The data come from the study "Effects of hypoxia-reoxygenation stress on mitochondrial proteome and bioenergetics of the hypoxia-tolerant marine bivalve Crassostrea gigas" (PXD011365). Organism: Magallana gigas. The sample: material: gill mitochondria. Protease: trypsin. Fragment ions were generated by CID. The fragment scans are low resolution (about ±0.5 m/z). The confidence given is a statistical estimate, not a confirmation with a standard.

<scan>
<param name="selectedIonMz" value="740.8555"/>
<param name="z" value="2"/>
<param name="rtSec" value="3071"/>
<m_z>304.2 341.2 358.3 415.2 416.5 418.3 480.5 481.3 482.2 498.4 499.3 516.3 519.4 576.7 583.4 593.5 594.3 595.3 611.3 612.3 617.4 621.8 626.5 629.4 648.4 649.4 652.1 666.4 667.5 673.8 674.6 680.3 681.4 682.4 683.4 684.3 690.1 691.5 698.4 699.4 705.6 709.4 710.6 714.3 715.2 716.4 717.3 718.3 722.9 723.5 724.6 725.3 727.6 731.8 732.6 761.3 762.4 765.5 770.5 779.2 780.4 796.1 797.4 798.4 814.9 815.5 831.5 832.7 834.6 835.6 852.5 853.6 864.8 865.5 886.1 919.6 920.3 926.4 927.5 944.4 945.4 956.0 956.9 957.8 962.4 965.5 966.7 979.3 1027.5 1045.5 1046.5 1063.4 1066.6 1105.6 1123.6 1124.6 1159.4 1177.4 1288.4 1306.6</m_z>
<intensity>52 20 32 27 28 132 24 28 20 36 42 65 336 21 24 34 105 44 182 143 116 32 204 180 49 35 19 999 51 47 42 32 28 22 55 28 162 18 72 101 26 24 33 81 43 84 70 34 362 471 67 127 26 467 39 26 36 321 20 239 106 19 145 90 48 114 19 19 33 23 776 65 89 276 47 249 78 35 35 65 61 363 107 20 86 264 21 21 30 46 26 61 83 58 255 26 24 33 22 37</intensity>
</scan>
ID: DNQGTLSVFTNER, 0.99
Modified residues: none
Monoisotopic mass: 1479.6954 Da
Precursor mass error: +0.7 ppm
Matched intensity: 55%
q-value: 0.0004
Measured neutral mass: 1479.696 Da
Order taken from the database: D1-N2
Labelled peaks: y2 (304.2); b3-NH3 (341.2); b3 (358.3); b4 (415.2); y3 (418.3); b5-H2O (498.4); b5-NH3 (499.3); b5 (516.3); y4 (519.4); b6-H2O (611.3); y11-H2O²⁺ (617.4); y11²⁺ (626.5); b6 (629.4); y5-H2O (648.4); y5 (666.4); y5 iso1 (667.5); b7-H2O (698.4); b7-NH3 (699.4); b7 (716.4); parent-H2O²⁺ (731.8); y6 (765.5); b8-H2O (797.4); b8 (815.5); y7-H2O (834.6); y7-H2O iso1 (835.6); y7 (852.5); y7 iso1 (853.6); b9-H2O (944.4); b9 (962.4); y8 (965.5); y8 iso1 (966.7); b10-H2O (1045.5); y9 (1066.6); y10-H2O (1105.6); y10 (1123.6); y10 iso1 (1124.6); b12 (1306.6)